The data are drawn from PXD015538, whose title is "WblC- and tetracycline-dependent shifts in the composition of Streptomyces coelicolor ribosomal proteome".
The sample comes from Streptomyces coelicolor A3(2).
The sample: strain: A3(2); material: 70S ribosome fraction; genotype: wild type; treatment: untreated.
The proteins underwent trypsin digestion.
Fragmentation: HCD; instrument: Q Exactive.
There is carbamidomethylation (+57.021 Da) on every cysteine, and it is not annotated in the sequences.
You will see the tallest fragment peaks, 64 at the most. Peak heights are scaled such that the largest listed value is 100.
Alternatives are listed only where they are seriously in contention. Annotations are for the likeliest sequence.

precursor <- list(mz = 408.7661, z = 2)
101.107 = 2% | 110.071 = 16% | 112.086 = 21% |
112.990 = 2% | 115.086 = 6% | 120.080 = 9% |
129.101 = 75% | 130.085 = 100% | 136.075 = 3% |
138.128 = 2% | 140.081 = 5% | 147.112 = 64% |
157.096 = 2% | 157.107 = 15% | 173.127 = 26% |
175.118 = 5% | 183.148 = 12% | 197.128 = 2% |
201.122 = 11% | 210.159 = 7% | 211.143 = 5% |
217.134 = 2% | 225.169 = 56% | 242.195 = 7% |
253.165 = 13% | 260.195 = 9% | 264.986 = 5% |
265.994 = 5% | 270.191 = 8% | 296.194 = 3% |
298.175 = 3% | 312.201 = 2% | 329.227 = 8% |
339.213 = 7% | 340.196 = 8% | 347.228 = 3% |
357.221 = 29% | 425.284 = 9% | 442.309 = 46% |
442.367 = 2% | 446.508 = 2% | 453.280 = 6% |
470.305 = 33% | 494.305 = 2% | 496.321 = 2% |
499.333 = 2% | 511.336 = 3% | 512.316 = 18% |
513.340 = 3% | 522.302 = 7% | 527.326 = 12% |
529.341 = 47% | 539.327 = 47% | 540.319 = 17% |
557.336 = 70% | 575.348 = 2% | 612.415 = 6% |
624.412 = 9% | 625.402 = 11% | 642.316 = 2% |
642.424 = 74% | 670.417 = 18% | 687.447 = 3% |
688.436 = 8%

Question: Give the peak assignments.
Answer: 130.09 (y1-NH3) | 129.10 (y1-H2O) | 642.42 (a6) | 557.34 (b5) | 147.11 (y1) | 539.33 (b5-H2O) | 529.34 (a5) | 442.31 (a4) | 470.31 (b4) | 357.22 (b3) | 173.13 (internal IS-CO) | 112.09 (immonium R-NH3) | 670.42 (b6) | 253.17 (b2-NH3) | 201.12 (internal IS) | 260.20 (y2) | 329.23 (a3) | 270.19 (b2) | 340.20 (b3-NH3) | 242.20 (a2) | 339.21 (b3-H2O) | 453.28 (b4-NH3) | 347.23 (y3) | 101.11 (immonium K)

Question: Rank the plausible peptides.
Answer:
1. RISLSLK [firm]

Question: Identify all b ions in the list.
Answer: b2, b3, b4, b5 and b6.

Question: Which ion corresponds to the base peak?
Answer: m/z 130.085 is y1-NH3: the last residue (K), charge 1+ after loss of ammonia.